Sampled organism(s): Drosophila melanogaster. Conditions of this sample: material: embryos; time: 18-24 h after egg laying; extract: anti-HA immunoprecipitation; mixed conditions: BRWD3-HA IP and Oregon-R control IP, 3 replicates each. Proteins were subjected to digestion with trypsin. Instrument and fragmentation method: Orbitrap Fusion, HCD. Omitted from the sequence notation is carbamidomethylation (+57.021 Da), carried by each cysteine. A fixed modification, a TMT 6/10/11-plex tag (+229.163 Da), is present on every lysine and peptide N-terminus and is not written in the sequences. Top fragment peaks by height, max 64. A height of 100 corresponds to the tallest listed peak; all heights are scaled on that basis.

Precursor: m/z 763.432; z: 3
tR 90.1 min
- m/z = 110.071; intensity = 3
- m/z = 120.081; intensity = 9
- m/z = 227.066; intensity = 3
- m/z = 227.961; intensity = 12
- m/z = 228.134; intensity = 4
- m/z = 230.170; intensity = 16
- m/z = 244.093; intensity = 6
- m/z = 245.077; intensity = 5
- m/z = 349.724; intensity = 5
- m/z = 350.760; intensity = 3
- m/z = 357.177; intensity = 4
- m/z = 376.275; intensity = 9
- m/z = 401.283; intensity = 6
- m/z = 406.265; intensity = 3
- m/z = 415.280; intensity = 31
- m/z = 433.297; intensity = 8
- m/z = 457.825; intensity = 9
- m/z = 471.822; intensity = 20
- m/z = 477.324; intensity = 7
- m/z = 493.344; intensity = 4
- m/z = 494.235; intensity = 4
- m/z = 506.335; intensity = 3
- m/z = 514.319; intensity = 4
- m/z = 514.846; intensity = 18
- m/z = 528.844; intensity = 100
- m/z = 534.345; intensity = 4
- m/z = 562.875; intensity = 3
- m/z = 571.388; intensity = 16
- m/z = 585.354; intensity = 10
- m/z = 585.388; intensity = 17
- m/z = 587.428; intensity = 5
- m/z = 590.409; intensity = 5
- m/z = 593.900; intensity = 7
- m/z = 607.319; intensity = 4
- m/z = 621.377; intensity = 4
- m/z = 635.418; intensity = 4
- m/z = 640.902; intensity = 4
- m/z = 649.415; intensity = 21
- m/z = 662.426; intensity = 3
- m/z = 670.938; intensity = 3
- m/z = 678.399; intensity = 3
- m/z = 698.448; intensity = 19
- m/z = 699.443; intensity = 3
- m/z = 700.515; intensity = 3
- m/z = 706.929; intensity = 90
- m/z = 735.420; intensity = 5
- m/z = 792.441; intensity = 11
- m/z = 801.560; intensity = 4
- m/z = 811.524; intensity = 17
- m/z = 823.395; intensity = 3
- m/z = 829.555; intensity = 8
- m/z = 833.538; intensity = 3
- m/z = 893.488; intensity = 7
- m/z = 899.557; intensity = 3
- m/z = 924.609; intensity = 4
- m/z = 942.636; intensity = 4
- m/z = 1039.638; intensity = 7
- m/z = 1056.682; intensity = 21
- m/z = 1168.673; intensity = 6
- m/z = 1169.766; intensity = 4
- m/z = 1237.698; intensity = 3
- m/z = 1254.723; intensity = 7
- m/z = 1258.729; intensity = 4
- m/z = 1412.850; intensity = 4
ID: NGIALLIDEVQTGGGSTGK [99%]
Mods: only the fixed ones | Calculated monoisotopic mass: 2287.2789 Da | Share of listed intensity explained: 18% | Cleavages seen: 14 of 18 | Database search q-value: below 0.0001 | Neutral mass: 2287.274 Da | Order not shown by the fragments: N1-I3, V10-Q11
Fragment assignments:
230.170  intact tag
376.275  y1
433.297  y2
514.319  b3
534.345  y3
585.354  b4
621.377  y4
678.399  y5
735.420  y6
792.441  y7
811.524  b6
893.488  y8
924.609  b7
1039.638  b8
1168.673  b9